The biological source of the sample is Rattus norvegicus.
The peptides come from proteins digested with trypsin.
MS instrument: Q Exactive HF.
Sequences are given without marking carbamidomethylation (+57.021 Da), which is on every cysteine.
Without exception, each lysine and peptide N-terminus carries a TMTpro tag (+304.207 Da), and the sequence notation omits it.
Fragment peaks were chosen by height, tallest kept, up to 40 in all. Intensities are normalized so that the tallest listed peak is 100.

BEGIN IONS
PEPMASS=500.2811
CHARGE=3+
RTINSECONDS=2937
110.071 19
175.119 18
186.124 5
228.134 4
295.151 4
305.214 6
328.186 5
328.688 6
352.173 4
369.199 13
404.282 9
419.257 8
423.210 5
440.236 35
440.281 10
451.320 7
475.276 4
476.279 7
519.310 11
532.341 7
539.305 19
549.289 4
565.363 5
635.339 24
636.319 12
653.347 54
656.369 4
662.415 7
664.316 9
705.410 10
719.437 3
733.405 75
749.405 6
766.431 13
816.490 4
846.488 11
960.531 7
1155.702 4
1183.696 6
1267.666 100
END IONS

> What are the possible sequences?
VDDVINVAGHR
Match probability: 99%
Also possible: none

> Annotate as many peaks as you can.
110.071 -> Imm-H; 175.119 -> y1; 228.134 -> int(IN); 295.151 -> y2-NH3; 305.214 -> whole tag; 328.186 -> int(DVI); 352.173 -> y3-NH3; 369.199 -> y3; 404.282 -> b1; 423.210 -> y4-NH3; 440.236 -> y4; 519.310 -> b2; 539.305 -> y5; 636.319 -> y6-NH3; 653.347 -> y6; 705.410 -> a4; 733.405 -> b4; 749.405 -> y7-NH3; 766.431 -> y7; 846.488 -> b5; 960.531 -> b6